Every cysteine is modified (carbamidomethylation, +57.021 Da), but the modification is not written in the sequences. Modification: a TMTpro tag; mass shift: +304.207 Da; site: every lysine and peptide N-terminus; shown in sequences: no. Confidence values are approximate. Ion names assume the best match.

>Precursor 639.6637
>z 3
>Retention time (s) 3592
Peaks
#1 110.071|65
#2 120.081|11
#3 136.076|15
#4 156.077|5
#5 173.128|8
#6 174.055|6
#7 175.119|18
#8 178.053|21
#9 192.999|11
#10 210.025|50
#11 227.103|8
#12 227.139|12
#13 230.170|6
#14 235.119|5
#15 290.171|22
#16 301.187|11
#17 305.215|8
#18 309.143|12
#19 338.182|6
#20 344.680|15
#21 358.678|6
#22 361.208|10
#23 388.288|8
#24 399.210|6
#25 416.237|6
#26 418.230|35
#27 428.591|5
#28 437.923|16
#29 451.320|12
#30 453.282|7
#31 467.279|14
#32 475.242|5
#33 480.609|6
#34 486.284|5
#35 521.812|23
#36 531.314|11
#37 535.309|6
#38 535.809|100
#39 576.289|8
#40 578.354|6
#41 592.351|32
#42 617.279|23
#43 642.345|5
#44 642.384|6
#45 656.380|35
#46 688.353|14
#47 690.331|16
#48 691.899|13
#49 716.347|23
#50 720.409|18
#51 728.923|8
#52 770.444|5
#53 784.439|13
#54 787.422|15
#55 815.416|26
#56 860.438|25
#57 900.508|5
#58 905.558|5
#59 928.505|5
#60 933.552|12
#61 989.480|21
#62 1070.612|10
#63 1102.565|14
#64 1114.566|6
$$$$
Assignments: 110.071 is imm(H) | 305.215 is tag ion | 467.279 is b5^2 | 535.809 is b6^2 | 592.351 is b2 | 656.380 is b8^2 | 691.899 is b9^2 | 720.409 is b10^2 | 784.439 is b11^2 | 905.558 is a5 | 933.552 is b5 | 1070.612 is b6
Possible identities: {"MREIVHIQAGQCGN": 0.50, "MREIVHLQAGQCGN": 0.50}
Precursor neutral mass: 1915.969 Da

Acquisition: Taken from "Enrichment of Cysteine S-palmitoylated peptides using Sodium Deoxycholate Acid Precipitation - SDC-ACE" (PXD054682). The study's record names Acyrthosiphon pisum and Mus musculus. Experimental condition: material: tissue membrane protein fraction (pooled TMT mix of six tissues); tmt channels: kidney, heart, brain, liver, brown adipose tissue, white adipose tissue (2 replicates each), tissue mixture; extract: SDC-ACE enriched de-palmitoylated peptides; method: TMTpro labelling, high pH RP fractionation, Orbitrap Exploris 480, HCD; fraction: high pH fraction 04. For digestion, trypsin was used. MS/MS fragmentation: HCD.